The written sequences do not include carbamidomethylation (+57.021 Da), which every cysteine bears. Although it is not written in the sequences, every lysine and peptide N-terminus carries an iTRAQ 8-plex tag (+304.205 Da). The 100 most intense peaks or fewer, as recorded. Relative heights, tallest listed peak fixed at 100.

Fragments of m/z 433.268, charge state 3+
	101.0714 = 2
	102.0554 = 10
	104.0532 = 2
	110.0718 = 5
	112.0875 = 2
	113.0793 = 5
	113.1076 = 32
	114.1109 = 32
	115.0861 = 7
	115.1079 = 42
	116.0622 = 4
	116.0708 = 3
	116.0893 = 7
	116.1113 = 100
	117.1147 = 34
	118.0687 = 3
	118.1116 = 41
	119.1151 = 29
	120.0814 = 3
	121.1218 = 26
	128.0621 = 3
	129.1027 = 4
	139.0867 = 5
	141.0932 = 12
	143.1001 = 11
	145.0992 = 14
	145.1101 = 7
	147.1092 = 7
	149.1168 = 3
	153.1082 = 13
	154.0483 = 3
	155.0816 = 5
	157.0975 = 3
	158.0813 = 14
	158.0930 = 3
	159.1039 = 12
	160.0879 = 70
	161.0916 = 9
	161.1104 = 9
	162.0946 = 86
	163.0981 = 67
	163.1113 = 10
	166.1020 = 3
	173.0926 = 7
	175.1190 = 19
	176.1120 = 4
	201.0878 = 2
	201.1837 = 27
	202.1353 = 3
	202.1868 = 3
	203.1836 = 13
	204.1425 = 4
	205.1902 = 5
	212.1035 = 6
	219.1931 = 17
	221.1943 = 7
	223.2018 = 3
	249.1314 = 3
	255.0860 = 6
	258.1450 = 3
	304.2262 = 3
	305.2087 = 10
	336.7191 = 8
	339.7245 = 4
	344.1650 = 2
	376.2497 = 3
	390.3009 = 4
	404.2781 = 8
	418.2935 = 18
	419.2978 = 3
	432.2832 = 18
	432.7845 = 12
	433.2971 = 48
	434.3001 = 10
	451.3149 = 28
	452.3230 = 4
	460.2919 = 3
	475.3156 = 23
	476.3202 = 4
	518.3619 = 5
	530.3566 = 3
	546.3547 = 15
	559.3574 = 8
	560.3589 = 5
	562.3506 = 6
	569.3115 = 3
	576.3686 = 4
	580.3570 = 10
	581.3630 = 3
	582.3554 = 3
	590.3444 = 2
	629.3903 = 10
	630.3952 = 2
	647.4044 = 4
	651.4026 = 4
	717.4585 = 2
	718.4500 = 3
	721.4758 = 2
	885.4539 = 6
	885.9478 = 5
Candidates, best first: {"LGATAEK": 0.99}
Modified residues: only the fixed ones
Formula: C43[13C]14H100N14[15N]2O17
Calculated mass: 1296.7863 Da
Matched intensity: 40%
Bond coverage: 6 of 6
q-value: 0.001
Taxon: Homo sapiens
Precursor neutral mass: 1296.782 Da
Stretches of unproven order: none
Interpreted peaks: 102.0554 is E immonium | 113.1076 is reporter | 114.1109 is reporter | 115.1079 is reporter | 116.1113 is reporter | 117.1147 is reporter | 118.1116 is reporter | 119.1151 is reporter | 121.1218 is reporter | 390.3009 is a1 | 418.2935 is b1 | 419.2978 is b1 iso1 | 451.3149 is y1 | 475.3156 is b2 | 476.3202 is b2 iso1 | 518.3619 is a3 | 546.3547 is b3 | 562.3506 is y2-H2O | 580.3570 is y2 | 581.3630 is y2 iso1 | 629.3903 is b4-H2O | 630.3952 is b4-H2O iso1 | 647.4044 is b4 | 651.4026 is y3 | 718.4500 is b5

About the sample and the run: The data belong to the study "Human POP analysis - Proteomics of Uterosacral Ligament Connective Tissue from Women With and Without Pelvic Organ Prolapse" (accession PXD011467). Taxon: Homo sapiens. Recorded for this sample: material: uterosacral ligament connective tissue. The peptides come from proteins digested with trypsin. Run on Q Exactive.